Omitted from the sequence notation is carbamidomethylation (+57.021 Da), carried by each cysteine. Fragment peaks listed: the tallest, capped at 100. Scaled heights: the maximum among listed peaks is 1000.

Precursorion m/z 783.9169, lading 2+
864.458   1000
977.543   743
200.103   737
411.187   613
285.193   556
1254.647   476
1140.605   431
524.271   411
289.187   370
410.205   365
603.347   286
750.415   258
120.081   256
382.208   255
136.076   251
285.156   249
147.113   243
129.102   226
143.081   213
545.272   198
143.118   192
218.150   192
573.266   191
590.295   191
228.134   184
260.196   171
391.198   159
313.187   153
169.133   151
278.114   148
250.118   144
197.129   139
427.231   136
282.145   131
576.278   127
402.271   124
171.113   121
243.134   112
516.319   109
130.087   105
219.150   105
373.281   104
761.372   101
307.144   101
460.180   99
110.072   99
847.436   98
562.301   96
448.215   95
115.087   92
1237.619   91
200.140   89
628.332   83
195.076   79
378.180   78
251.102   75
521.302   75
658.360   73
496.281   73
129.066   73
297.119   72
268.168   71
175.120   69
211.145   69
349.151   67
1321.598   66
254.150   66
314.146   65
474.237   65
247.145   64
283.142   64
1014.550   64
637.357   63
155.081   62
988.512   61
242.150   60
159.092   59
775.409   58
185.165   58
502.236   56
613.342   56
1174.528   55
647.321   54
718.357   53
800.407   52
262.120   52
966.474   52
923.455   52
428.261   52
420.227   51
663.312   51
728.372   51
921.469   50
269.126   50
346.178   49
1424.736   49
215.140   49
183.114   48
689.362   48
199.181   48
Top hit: AAGLNYINFSNIAAK
Est. probability: 99%
Lower-ranked matches: none in contention
Mods: none | Precursor mass error: -0.6 ppm | Bonds covered: 13 of 14 | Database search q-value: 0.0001 | Protein: Protein stunted-like (PSYICH_LOCUS6275, A0A9P0CRP8) | Residues: 6-20 | Taxon: Psylliodes chrysocephalus | Observed mass: 1565.819 Da | Stretches of unproven order: none
Fragment assignments: 115.087 -> a(2), 120.081 -> imm F, 129.066 -> int. AG, 129.102 -> y(1)-H2O, 130.087 -> y(1)-NH3, 136.076 -> imm Y, 143.081 -> b(2), 143.118 -> int. GL-CO, 147.113 -> y(1), 171.113 -> int. GL, 200.103 -> b(3), 200.140 -> y(2)-H2O, 218.150 -> y(2), 228.134 -> int. LN, 242.150 -> int. AGL, 250.118 -> int. NY-CO, 262.120 -> int. NF, 278.114 -> int. NY, 285.156 -> int. GLN, 285.193 -> a(4), 289.187 -> y(3), 313.187 -> b(4), 349.151 -> int. NFS, 391.198 -> int. LNY, 402.271 -> y(4), 410.205 -> b(5)-NH3, 427.231 -> b(5), 516.319 -> y(5), 562.301 -> a(6), 573.266 -> b(6)-NH3, 590.295 -> b(6), 603.347 -> y(6), 750.415 -> y(7), 775.409 -> precursor-NH3++, 847.436 -> y(8)-NH3, 864.458 -> y(8), 977.543 -> y(9), 1140.605 -> y(10), 1237.619 -> y(11)-NH3, 1254.647 -> y(11)

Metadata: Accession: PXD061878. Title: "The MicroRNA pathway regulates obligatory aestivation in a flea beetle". Species of origin: Psylliodes chrysocephalus. The sample: material: whole body, adult females (pool of 4). Digestion of the proteins employed trypsin. Fragmentation: HCD; instrument: Q Exactive.